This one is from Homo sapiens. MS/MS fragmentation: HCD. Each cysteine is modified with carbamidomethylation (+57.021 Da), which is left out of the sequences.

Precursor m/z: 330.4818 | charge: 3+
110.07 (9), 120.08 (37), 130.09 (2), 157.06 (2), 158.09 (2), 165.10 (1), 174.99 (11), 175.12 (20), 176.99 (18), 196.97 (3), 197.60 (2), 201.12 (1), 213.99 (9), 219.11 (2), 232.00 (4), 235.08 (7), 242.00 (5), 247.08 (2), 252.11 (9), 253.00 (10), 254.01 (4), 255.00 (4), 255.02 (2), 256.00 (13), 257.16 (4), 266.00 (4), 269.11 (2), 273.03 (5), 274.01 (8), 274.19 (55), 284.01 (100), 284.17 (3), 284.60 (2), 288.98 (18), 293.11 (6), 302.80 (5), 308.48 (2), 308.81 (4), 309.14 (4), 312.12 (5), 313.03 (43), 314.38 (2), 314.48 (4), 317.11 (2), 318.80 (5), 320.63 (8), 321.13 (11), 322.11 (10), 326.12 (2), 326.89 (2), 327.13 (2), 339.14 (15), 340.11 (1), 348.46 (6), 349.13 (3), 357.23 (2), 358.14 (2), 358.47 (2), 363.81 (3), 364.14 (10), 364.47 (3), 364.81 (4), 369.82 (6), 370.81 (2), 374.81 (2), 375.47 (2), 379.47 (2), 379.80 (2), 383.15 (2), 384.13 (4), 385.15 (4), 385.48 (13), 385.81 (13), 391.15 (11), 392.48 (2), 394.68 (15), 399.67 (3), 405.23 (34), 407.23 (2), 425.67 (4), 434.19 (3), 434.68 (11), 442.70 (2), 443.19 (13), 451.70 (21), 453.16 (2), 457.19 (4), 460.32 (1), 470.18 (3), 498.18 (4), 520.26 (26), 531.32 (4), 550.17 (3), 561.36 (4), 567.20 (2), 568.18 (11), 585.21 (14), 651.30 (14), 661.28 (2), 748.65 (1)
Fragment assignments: 175.12 y1 +R; 274.19 y2 +V; 405.23 y3 +M; 520.26 y4 +D; 651.30 y5 +M; 394.68 y6(2+) +H; 451.70 y7(2+) +N; 339.14 b3 +SNH; 470.18 b4 +M; 585.21 b5 +D; 293.11 b5(2+); 158.09 y1-NH3; 257.16 y2-NH3; 442.70 y7-H2O(2+); 443.19 y7-NH3(2+); 321.13 b3-H2O; 322.11 b3-NH3; 453.16 b4-NH3; 567.20 b5-H2O; 568.18 b5-NH3; 284.60 b5-NH3(2+); 383.15 internal NHM; 384.13 internal HMD; 498.18 internal NHMD; 110.07 imm H
Candidate peptides:
  SNHMDMVR (prob. 99%)
Modified residues: none; Chemical formula: C38H64N14O13S2; Calculated mass: 988.4219 Da; Error: +1.7 ppm; Bonds covered: 7 of 7; Protein's organism: Homo sapiens; Observed mass: 988.424 Da; Order not shown by the fragments: none